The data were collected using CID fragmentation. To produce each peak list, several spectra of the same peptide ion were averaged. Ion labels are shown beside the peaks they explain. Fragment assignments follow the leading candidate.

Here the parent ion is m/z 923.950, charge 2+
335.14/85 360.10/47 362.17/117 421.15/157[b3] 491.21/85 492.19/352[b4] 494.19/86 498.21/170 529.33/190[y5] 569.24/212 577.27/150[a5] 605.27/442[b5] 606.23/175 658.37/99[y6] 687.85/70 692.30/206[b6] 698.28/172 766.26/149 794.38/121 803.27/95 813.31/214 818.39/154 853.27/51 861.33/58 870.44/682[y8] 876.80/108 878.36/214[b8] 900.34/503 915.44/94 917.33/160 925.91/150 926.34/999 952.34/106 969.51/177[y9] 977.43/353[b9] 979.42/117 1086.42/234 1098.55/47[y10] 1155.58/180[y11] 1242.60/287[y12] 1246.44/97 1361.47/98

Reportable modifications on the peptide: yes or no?
Yes. Modification list: oxidation on M1 and carbamidomethylation on C3.

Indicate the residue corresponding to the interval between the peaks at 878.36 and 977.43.
Spacing 99.07 -> valine (V), residue mass 99.07.

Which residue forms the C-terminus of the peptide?
K = lysine.

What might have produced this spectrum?
1) M[+15.9949]IC[+57.0215]AISGEVPDEPVVSK: 99%

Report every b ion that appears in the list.
b3, b4, b5, b6, b8 and b9.

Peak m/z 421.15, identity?
The ion at m/z 421.15 is b3, corresponding to the first 3 residues (MIC), charge 1+.

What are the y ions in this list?
y5, y6, y8, y9, y10, y11 and y12.